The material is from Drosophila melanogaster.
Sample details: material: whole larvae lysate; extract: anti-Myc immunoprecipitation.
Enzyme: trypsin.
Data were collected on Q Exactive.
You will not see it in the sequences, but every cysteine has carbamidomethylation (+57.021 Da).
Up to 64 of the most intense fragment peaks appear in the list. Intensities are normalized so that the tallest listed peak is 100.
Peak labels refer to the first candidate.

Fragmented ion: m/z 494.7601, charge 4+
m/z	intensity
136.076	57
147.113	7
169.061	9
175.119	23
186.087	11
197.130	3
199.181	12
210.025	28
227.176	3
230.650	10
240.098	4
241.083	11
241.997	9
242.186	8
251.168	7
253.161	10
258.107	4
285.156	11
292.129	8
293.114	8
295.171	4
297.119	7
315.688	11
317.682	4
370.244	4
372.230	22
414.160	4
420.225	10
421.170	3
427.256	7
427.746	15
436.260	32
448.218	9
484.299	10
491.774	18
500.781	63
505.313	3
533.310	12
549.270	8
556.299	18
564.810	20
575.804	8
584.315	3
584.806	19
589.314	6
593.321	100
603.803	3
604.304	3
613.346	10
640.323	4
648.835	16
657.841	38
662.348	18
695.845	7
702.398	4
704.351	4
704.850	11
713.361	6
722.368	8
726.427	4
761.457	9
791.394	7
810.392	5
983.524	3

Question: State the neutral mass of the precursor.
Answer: From (m/z − 1.00728) × 4 we get 1975.011 Da.

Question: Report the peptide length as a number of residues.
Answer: Residues: 17.

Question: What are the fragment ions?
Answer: imm. Y = 136.076, y1 = 175.119, int GQ = 186.087, int QE-H2O = 240.098, b2 = 242.186, y4(2+) = 251.168, int QE = 258.107, int GAY = 292.129, int YE = 293.114, y5(2+) = 315.688, b4 = 370.244, y6(2+) = 372.230, int KGAY = 420.225, int GAYE = 421.170, y7-H2O(2+) = 427.256, y7-NH3(2+) = 427.746, y7(2+) = 436.260, y4-NH3 = 484.299, y8-H2O(2+) = 491.774, y8(2+) = 500.781, a5 = 505.313, b5 = 533.310, y9-NH3(2+) = 556.299, y9(2+) = 564.810, y10-H2O(2+) = 584.315, y10-NH3(2+) = 584.806, y10(2+) = 593.321, y5-NH3 = 613.346, y11-H2O(2+) = 648.835, y11(2+) = 657.841, b6 = 662.348, y12-H2O(2+) = 713.361, y12(2+) = 722.368, y6-NH3 = 726.427, b7 = 791.394, y8-NH3 = 983.524

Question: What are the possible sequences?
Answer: LKGAYEEGQEQLEAVRR
Estimated probability: 0.99
Next best: none in contention

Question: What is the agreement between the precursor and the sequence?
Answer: Error -0.5 ppm vs. calculated m/z 494.7604.

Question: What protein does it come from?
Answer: Myosin heavy chain, muscle (Mhc, P05661), residues 1483 to 1499 (not unique: other genes encoding it, 1).

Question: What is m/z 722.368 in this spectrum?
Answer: Assignment for m/z 722.368: y12(2+), i.e. the last 12 residues (EEGQEQLEAVRR), charge 2+.

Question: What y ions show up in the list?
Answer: y1, y4, y5, y6, y7, y8, y9, y10, y11 and y12.